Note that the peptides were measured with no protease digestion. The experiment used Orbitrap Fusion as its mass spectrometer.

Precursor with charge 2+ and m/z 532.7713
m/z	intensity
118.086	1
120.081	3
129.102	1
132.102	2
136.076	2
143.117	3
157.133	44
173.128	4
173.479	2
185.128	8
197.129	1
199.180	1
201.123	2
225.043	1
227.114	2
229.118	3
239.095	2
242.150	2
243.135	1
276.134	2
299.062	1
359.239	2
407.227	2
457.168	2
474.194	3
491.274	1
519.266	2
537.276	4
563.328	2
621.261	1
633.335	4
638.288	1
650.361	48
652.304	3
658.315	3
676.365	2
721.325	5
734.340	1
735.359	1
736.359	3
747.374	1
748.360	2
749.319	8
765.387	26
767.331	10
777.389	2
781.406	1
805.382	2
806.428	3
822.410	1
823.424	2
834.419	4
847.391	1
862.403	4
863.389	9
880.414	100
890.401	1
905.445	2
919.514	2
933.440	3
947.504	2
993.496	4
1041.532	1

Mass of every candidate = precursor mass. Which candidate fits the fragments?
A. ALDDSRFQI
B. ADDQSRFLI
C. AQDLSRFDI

It is A, ALDDSRFQI.

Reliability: very strong, 99%
Fragment assignments: 120.081 imm(F) | 132.102 y1 | 157.133 a2 | 185.128 b2 | 201.123 internal-LD-CO | 229.118 internal-LD | 242.150 y2-H2O | 243.135 y2-NH3 | 276.134 internal-FQ | 407.227 y3 | 474.194 internal-DDSR | 519.266 internal-SRFQ | 563.328 y4 | 633.335 y5-NH3 | 650.361 y5 | 658.315 b6 | 747.374 y6-H2O | 748.360 y6-NH3 | 765.387 y6 | 777.389 a7 | 805.382 b7 | 862.403 y7-H2O | 863.389 y7-NH3 | 880.414 y7 | 905.445 a8 | 933.440 b8 | 993.496 y8